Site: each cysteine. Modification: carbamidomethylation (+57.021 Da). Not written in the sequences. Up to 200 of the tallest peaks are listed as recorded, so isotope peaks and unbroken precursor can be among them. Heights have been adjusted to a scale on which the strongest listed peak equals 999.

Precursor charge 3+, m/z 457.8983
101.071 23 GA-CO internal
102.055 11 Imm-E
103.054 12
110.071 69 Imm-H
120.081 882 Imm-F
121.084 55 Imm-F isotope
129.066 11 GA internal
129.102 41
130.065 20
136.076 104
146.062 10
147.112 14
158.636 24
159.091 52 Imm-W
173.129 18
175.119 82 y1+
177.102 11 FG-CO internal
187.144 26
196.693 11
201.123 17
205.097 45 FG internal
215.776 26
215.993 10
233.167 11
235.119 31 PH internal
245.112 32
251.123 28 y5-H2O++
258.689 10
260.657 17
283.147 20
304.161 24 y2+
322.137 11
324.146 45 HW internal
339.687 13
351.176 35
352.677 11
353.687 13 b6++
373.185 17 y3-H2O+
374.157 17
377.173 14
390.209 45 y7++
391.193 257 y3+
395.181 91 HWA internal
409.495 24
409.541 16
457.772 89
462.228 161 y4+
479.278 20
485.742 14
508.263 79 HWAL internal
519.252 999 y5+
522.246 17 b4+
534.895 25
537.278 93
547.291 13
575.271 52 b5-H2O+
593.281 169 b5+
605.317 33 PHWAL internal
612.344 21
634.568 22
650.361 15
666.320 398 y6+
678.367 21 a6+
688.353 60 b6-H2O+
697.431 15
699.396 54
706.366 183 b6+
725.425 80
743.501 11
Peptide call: TPHWALFGASER - very high
Error: -0.0 ppm; Explained intensity: 79%; Bond coverage: 8 of 11; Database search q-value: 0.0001; Protein: S-adenosyl-L-methionine-dependent tRNA 4-demethylwyosine synthase TYW1 (TYW1, Q9NV66)

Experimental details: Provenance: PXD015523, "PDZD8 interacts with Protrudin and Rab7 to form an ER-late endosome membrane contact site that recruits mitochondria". The sample under study is from Homo sapiens. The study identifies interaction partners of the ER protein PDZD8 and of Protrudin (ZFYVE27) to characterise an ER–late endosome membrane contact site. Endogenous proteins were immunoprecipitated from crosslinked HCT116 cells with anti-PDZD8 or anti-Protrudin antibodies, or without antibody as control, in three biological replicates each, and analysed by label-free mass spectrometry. Conditions of this sample: strain: HCT116; material: cells; treatment: DSP crosslinking; extract: immunoprecipitation, on-bead tryptic digest. The peptides result from digestion with trypsin. Acquisition was done on Q Exactive Plus. Where isotope peaks gave a fragment's charge, it was converted to its singly charged m/z.